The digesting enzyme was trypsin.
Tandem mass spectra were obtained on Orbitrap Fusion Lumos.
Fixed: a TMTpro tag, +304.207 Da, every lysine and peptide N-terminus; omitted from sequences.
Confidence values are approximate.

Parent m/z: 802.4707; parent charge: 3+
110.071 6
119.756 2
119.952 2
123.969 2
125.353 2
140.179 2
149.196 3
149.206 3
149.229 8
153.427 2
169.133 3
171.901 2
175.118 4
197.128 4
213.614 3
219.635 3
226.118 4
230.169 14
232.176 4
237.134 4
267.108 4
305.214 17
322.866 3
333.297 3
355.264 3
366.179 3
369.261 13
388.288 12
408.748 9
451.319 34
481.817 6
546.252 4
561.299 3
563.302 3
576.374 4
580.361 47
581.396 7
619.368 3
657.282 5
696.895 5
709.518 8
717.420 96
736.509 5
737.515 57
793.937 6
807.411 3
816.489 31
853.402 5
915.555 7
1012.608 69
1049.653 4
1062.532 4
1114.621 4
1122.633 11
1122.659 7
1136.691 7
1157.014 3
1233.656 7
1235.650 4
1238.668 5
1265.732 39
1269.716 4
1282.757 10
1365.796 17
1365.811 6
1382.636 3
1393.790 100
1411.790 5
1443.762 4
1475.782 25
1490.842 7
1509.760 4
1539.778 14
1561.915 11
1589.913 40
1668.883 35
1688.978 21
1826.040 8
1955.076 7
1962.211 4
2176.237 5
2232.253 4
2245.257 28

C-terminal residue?
Lysine (K).

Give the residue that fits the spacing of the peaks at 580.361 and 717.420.
They sit 137.059 apart, and that matches histidine (H) (residue mass 137.059).

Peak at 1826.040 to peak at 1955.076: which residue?
The distance between the peaks is 129.036, which fits the residue mass of glutamate (E), 129.043.

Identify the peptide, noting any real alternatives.
KPQSSEQPVVHEK, probability 99%

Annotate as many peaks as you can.
451.319 [y1], 580.361 [y2], 717.420 [y3], 816.489 [y4], 408.748 [y4^2+], 915.555 [y5], 1012.608 [y6], 1269.716 [y8], 1443.762 [y10], 1668.883 [y12], 737.515 [b1], 369.261 [b1^2+], 481.817 [b3^2+], 1049.653 [b4], 1136.691 [b5], 1265.732 [b6], 1393.790 [b7], 1490.842 [b8], 1589.913 [b9], 1688.978 [b10], 1826.040 [b11], 1955.076 [b12], 1122.659 [y7-H2O], 709.518 [a1], 1365.796 [a7], 1561.915 [a9], 169.133 [PV-CO internal], 197.128 [PV internal], 226.118 [PQ internal], 237.134 [VH internal], 267.108 [HE internal], 366.179 [VHE internal], 657.282 [PQSSEQ internal], 110.071 [immonium H], 305.214 [tag ion]

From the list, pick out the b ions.
b1, b3, b4, b5, b6, b7, b8, b9, b10, b11 and b12.